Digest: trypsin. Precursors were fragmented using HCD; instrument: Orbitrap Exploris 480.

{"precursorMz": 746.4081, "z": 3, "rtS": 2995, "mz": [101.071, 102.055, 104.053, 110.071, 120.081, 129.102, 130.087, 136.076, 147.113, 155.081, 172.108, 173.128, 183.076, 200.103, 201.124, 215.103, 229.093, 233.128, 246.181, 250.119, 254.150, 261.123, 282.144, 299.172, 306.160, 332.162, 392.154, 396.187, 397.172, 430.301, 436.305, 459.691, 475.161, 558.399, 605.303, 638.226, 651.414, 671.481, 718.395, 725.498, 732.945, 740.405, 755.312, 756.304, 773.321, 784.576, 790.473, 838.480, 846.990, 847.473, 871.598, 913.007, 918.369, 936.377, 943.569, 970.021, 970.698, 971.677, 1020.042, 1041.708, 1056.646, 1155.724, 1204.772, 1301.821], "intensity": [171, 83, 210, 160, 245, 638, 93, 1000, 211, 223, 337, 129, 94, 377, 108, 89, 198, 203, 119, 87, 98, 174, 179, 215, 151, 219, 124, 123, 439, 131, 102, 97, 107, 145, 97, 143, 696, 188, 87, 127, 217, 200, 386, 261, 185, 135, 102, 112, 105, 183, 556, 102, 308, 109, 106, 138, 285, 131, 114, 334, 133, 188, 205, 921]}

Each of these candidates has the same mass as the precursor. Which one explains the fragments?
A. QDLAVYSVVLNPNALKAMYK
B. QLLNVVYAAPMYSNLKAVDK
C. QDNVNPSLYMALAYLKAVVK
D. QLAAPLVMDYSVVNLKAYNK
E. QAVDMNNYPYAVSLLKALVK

E
In terms of matched b and y ions, the counts are 1 for A, 1 for B, 3 for C, 1 for D and 17 for E.

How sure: 99%
Fragment assignments: 101.07 a1, 104.05 imm(M), 129.10 y1-H2O, 130.09 y1-NH3, 136.08 imm(Y), 147.11 y1, 172.11 a2, 173.13 internal SL-CO, 183.08 b2-NH3, 200.10 b2, 201.12 internal SL, 215.10 internal VD, 229.09 internal NN, 233.13 internal YP-CO, 246.18 y2, 261.12 internal YP, 282.14 b3-NH3, 299.17 b3, 332.16 internal PYA, 392.15 internal NNY, 396.19 b4-H2O, 397.17 b4-NH3, 430.30 y4, 436.31 y8++, 475.16 internal DMNN, 558.40 y5, 651.41 y12++, 671.48 y6, 732.95 y13++, 740.41 parent-H2O+++, 755.31 b7-H2O, 756.30 b7-NH3, 773.32 b7, 838.48 y15-NH3++, 846.99 y15++, 871.60 y8, 970.02 y17++, 1041.71 y10, 1204.77 y11, 1301.82 y12